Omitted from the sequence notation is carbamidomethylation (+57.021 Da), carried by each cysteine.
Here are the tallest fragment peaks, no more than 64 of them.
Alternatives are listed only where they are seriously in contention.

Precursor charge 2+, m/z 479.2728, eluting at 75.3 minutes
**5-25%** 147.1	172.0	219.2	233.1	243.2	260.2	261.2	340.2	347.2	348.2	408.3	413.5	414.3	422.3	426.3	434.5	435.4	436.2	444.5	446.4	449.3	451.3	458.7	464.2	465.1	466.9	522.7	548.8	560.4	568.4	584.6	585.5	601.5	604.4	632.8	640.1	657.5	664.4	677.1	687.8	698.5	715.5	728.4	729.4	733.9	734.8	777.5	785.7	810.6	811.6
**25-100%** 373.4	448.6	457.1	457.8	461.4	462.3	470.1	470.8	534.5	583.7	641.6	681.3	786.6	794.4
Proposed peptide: [+43.0058]-QANDILLK
Estimated confidence: 85%
Other candidates: none of these (15%)
Elemental formula: C41H72N12O14
Theoretical neutral mass: 956.5291 Da
Error: +2.0 ppm
Matched intensity: 27%
Backbone bonds with an ion: 6 of 7
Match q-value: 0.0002
Fragment assignments: 147.1: y1+; 172.0: b1+; 243.2: b2+; 260.2: y2+; 340.2: b3-NH3+; 373.4: y3+; 470.1: parent-H2O++; 568.4: b5-NH3+; 601.5: y5+; 698.5: b6+ or y6-NH3+; 715.5: y6+; 786.6: y7+; 811.6: b7+

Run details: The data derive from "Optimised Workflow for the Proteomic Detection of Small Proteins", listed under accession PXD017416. In terms of species, the sample is from Bacillus subtilis subsp. subtilis str. 168. Sample details: strain: 168 trp+; material: cells; extract: Lys-C digest; method: LTQ Orbitrap Elite, CID. Fragmented using CID. The fragment scans are low resolution (about ±0.5 m/z).